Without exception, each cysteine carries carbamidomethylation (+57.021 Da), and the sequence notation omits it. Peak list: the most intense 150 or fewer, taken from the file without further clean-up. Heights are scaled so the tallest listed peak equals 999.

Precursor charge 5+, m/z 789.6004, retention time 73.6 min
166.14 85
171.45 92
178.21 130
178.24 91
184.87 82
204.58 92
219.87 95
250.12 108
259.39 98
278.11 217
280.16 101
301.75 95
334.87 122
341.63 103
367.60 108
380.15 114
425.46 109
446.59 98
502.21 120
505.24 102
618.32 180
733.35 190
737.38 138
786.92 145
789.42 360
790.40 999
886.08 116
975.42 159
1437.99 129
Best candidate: NYSPYYNTIDDLKDQIVDLTVGNNKTLLDIDNTR
Conf.: 0.60
Other possibilities: none of these - 0.40
Fragment assignments:
278.11	b2+
733.35	y6+
618.32	y5+
786.92	y14++
737.38	y13++
250.12	a2+
505.24	y4+

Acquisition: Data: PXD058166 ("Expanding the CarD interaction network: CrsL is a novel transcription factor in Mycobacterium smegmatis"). The sample comes from Mycolicibacterium smegmatis. The sample: material: cells; genotype: CarD-FLAG; treatment: anhydrotetracycline induction; dose: 1 ng/mL anhydrotetracycline; time: exponential phase (6 h); medium: Middlebrook 7H9 with 0.2% glycerol and 0.05% Tween 80; extract: anti-FLAG immunoprecipitation eluate. The proteins had been digested by trypsin. Fragmentation by HCD; spectra measured on Orbitrap Fusion Lumos.